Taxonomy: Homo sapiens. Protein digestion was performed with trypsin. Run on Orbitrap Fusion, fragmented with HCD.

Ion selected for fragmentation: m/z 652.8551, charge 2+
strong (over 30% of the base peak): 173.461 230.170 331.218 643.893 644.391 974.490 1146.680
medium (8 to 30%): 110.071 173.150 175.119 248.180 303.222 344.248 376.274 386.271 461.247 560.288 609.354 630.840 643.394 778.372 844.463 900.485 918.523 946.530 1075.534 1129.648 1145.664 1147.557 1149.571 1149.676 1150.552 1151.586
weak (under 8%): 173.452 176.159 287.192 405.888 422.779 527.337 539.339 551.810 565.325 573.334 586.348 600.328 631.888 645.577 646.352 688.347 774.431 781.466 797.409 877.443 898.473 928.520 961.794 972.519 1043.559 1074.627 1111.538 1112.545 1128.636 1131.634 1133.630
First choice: [+229.1629]-TPVSTEQASR [confident]
Formula: C51[13C]4H94N15[15N]O20
Calculated mass: 1303.6935 Da
Precursor mass error: +1.7 ppm
Explained intensity: 30%
Backbone bonds with an ion: 7 of 9
From protein: Interleukin-1 receptor type 1 (IL1R1, P14778)
Protein positions: 64-73
Species: Homo sapiens
Observed mass: 1303.696 Da
Residues whose order the peaks leave open: S4-E6
What each peak is: y_1 175.119, y_4 461.247, y_7 778.372, y_8 877.443, y_9 974.490, b_1 331.218, b_3 527.337, b_6 844.463, b_7 972.519, b_8 1043.559, a_1 303.222, tag ion 230.170